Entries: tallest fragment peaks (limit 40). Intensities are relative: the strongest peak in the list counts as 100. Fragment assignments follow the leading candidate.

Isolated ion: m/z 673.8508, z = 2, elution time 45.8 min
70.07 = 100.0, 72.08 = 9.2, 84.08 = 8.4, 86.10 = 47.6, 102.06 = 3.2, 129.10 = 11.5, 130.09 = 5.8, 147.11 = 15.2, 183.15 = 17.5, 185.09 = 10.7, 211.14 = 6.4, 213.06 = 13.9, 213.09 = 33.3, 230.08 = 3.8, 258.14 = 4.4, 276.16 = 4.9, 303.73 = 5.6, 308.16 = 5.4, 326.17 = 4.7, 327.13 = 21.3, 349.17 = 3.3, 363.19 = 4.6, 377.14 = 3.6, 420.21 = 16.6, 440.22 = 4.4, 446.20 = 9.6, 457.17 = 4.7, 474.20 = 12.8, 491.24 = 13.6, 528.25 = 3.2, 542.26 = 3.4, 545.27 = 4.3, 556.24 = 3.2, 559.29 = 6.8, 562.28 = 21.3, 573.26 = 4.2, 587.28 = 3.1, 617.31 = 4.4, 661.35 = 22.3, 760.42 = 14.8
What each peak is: y1 at 147.11 | y2 at 276.16 | y3 at 363.19 | y4 at 420.21 | y5 at 491.24 | y6 at 562.28 | y7 at 661.35 | y8 at 760.42 | y12²⁺ at 617.31 | b2 at 211.14 | b3 at 326.17 | b4 at 440.22 | b5 at 587.28 | y1-H2O at 129.10 | y1-NH3 at 130.09 | y2-H2O at 258.14 | b3-H2O at 308.16 | a2 at 183.15 | int(PD-CO) at 185.09 | int(PD) at 213.09 | int(DN) at 230.08 | int(PDN) at 327.13 | int(DNF) at 377.14 | int(PDNF) at 474.20 | int(PDNFV) at 573.26 | immonium P at 70.07 | immonium V at 72.08 | immonium K-NH3 at 84.08 | immonium L/I at 86.10 | immonium E at 102.06
Possible peptides:
* LPDNFVVAAGSEK	very strong, 99%
Modified residues: none
Molecular formula: C60H95N15O20
Calculated monoisotopic mass: 1345.6878 Da
Matched intensity: 88%
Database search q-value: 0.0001
Protein's organism: Fructobacillus tropaeoli

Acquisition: organism=Fructobacillus tropaeoli. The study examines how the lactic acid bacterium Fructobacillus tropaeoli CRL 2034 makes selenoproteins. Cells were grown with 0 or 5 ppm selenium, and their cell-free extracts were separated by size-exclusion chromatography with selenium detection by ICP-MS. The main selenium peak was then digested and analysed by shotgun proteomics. Conditions of this sample: strain: CRL 2034; material: cell-free extract; medium: MRSf; time: 24 h growth; extract: size-exclusion chromatography selenium peak fraction, trypsin digest. Peptides were generated by digestion with trypsin. Fragmentation by HCD; spectra measured on Q Exactive HF.